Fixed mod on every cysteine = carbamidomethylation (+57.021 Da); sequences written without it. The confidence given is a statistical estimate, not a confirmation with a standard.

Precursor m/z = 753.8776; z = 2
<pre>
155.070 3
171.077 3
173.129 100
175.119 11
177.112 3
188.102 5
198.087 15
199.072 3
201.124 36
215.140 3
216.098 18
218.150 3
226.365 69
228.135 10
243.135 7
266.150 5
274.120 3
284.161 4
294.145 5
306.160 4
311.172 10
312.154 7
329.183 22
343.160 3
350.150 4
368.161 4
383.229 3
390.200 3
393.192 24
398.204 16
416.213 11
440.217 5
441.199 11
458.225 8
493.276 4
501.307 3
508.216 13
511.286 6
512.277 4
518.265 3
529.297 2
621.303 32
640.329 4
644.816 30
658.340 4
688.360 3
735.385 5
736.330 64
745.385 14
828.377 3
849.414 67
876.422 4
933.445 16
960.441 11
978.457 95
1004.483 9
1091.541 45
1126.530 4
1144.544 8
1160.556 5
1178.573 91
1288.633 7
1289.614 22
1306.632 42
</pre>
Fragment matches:
* 175.12 = y1 +R
* 306.16 = y2 +M
* 393.19 = y3 +S
* 508.22 = y4 +D
* 621.30 = y5 +L
* 736.33 = y6 +D
* 849.41 = y7 +I
* 978.46 = y8 +E
* 1091.54 = y9 +L
* 1178.57 = y10 +S
* 1306.63 = y11 +Q
* 201.12 = b2 +TV
* 329.18 = b3 +Q
* 416.21 = b4 +S
* 529.30 = b5 +L
* 658.34 = b6 +E
* 960.44 = y8-H2O
* 1160.56 = y10-H2O
* 1288.63 = y11-H2O
* 1289.61 = y11-NH3
* 644.82 = y11-H2O++
* 311.17 = b3-H2O
* 312.15 = b3-NH3
* 398.20 = b4-H2O
* 511.29 = b5-H2O
* 512.28 = b5-NH3
* 640.33 = b6-H2O
* 173.13 = a2
* 501.31 = a5
* 188.10 = internal QS-CO
* 198.09 = internal QS-H2O
* 215.14 = internal LE-CO
* 216.10 = internal QS
* 228.14 = internal VQ
* 243.14 = internal LE
* 458.23 = internal QSLE
Rank 1: TVQSLEIDLDSMR (prob. 99%)
Molecular formula: C62H107N17O24S | Precursor error: +0.7 ppm | Share of listed intensity explained: 81% | Backbone bonds with an ion: 11 of 12 | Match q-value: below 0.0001

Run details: The sample derives from Homo sapiens. The sample: strain: MCF7; material: cells; extract: pan-14-3-3 immunoprecipitation. Enzyme: trypsin. For these measurements the instrument was Orbitrap Exploris 480 and fragmentation was done by HCD.